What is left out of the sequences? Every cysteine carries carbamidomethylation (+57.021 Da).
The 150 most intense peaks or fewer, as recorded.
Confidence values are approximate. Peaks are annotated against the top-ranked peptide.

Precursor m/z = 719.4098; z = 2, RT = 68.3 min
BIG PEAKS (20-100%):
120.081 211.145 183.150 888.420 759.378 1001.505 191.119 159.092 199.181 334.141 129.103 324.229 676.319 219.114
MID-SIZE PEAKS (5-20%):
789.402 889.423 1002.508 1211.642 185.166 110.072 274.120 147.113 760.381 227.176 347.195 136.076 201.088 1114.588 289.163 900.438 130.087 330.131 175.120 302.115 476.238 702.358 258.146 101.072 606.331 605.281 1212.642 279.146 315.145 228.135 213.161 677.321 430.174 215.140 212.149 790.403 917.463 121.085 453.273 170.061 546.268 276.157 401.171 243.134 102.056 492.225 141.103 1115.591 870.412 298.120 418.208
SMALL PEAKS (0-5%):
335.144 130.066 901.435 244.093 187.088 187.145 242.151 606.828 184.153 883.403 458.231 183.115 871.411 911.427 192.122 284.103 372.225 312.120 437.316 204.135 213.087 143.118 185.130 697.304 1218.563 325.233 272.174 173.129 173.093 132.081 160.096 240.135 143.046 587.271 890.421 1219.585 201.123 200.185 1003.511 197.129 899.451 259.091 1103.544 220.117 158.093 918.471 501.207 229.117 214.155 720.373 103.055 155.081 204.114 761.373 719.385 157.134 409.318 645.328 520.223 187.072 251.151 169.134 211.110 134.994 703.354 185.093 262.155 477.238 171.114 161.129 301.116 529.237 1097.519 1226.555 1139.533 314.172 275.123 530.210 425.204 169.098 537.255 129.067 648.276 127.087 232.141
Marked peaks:
mz,ion
101.072,imm. Q
102.056,imm. E
158.093,y1-NH3
175.120,y1
199.181,a2
200.185,a2 M+1
227.176,b2
232.141,y2
244.093,internal EGG
289.163,y3
324.229,b3
325.233,b3 M+1
409.318,a4
418.208,y4
437.316,b4
453.273,internal PLIE
529.237,y5-NH3
546.268,y5
606.331,y12++
606.828,y12++ M+1
645.328,y6
702.358,y7
759.378,y8
760.381,y8 M+1
870.412,y9-H2O
871.411,y9-H2O M+1
888.420,y9
889.423,y9 M+1
890.421,y9 M+2
1001.505,y10
1002.508,y10 M+1
1003.511,y10 M+2
1114.588,y11
1115.591,y11 M+1
1211.642,y12
1212.642,y12 M+1
Best match: LLPLIEGGVQEGGR 99%
Chemical formula: C63H108N18O20 | Error: +4.4 ppm | Bond coverage: 12 of 13 | Residues whose order the peaks leave open: none
Another precursor seems to contribute: FADWQIAEEAEK, charge 2, m/z 718.84; its peaks: y1 147.113, b2 219.114, y2 276.157, b3 334.141, y3 347.195, y4 476.238, b4 520.223, y5 605.281, b5 648.276, y6 676.319, y7 789.402, y8 917.463, y9 1103.544, y10 1218.563

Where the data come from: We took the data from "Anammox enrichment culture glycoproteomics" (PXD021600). The study's record names Candidatus Kuenenia stuttgartensis and Candidatus Brocadia sapporoensis. Sample details: material: enrichment culture biomass. Digestion enzyme: trypsin. MS/MS on Q Exactive, fragmentation by HCD.